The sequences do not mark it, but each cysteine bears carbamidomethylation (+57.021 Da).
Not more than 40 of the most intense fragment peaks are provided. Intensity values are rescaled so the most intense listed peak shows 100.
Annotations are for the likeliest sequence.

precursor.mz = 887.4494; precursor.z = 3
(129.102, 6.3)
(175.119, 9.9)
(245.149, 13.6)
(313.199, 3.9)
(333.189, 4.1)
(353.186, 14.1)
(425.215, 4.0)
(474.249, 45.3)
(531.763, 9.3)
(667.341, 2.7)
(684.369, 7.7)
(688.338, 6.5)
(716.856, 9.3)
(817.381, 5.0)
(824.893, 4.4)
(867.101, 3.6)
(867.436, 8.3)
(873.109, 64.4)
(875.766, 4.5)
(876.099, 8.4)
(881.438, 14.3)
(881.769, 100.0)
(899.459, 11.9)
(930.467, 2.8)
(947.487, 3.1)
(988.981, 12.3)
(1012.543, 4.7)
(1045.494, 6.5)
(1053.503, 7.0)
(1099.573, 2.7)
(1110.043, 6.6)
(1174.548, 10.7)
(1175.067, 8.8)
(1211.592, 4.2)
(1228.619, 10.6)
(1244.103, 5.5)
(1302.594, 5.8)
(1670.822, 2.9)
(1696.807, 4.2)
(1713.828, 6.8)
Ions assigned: 129.102 is a(1) | 175.119 is y(1) | 245.149 is y(4)^2+ | 313.199 is b(2) | 333.189 is y(3) | 353.186 is y(6)^2+ | 425.215 is b(3)-17 | 474.249 is y(8)^2+ | 531.763 is y(9)^2+ | 667.341 is b(5)-17 | 684.369 is b(5) | 688.338 is y(6)-17 | 716.856 is y(12)^2+ | 817.381 is y(7)-17 | 824.893 is y(14)^2+ | 881.438 is y(15)^2+ | 881.769 is precursor-17^3+ | 899.459 is b(7) | 930.467 is y(8)-17 | 947.487 is y(8) | 988.981 is y(17)^2+ | 1012.543 is b(8) | 1045.494 is y(9)-17 | 1053.503 is y(18)^2+ | 1099.573 is b(9) | 1110.043 is y(19)^2+ | 1211.592 is b(10)-17 | 1228.619 is b(10) | 1244.103 is y(21)-17^2+ | 1302.594 is y(11)-17 | 1696.807 is b(14)-17 | 1713.828 is b(14)
What it could be:
1. [Carbamyl]-IRELESQISELQEDLESERASR | firm, 99%
Precursor mass error: +8.1 ppm | Bonds covered: 14 of 21 | Measured neutral mass: 2659.326 Da | Order not shown by the fragments: I1-R2, S6-Q7, L11-E13, L15-E16, S17-E18, A20-S21

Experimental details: Derived from Homo sapiens. Conditions of this sample: clinical group: histologically normal; time: adult; material: natural killer cells; extract: basic reversed-phase peptide fractionation; method: basic reversed-phase fractionation, LTQ Orbitrap Elite; fraction: 14. The digestion used trypsin. Fragmentation method: HCD.